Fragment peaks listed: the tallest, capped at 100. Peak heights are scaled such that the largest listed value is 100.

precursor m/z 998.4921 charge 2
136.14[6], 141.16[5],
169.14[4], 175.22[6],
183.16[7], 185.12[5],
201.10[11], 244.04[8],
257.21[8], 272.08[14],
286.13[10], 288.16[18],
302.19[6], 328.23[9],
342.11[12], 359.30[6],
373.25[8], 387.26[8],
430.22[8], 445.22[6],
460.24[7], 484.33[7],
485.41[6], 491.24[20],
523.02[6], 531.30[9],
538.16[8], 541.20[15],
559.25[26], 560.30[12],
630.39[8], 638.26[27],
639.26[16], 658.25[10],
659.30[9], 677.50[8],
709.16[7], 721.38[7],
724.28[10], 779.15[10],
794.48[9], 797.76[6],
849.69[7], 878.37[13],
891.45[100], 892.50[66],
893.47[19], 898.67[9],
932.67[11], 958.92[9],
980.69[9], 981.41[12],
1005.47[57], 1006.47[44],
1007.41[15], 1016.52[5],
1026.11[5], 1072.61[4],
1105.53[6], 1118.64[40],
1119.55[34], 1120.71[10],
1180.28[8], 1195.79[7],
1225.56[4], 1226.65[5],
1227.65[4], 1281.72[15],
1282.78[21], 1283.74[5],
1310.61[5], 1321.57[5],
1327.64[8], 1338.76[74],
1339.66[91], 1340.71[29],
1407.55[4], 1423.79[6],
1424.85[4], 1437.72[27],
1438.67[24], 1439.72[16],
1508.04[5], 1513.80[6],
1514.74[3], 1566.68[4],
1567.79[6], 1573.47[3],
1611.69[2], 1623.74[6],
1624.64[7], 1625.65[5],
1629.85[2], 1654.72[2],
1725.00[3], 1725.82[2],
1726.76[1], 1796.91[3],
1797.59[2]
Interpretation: DGVTGEVGYLNPGVFTQSR
Probability correct: 99%
Modified residues: none | Calculated monoisotopic mass: 1994.9698 Da | Error: -0.1 ppm | Backbone bonds with an ion: 13 of 18 | From protein: Vitamin K-dependent gamma-carboxylase (ggcx, A0A8M1RIV5) | Residues: 437-455 | Organism: Danio rerio | Precursor neutral mass: 1994.970 Da | Residues whose order the peaks leave open: D1-V3, G13-V14, T16-S18
Assignments: 175.22 y(1) | 491.24 y(4) | 638.26 y(5) | 794.48 y(7) | 891.45 y(8) | 1005.47 y(9) | 1118.64 y(10) | 1281.72 y(11) | 1338.76 y(12) | 1437.72 y(13) | 1566.68 y(14) | 1623.74 y(15) | 272.08 b(3) | 430.22 b(5) | 559.25 b(6) | 658.25 b(7) | 878.37 b(9) | 1105.53 b(11) | 1321.57 y(12)-NH3 | 541.20 b(6)-H2O | 531.30 a(6) | 630.39 a(7) | 373.25 b(4) or y(3)-NH3 | 136.14 imm Y | 560.30 b(6) M+1 | 892.50 y(8) M+1 | 1006.47 y(9) M+1 | 1119.55 y(10) M+1 | 1438.67 y(13) M+1 | 1624.64 y(15) M+1

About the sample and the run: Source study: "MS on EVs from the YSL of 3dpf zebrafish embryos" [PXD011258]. Derived from Danio rerio. Sample details: material: extracellular vesicles. Digestion was done with trypsin. How were the spectra acquired? On LTQ Orbitrap, using HCD. Fragment tolerance: 0.5 m/z.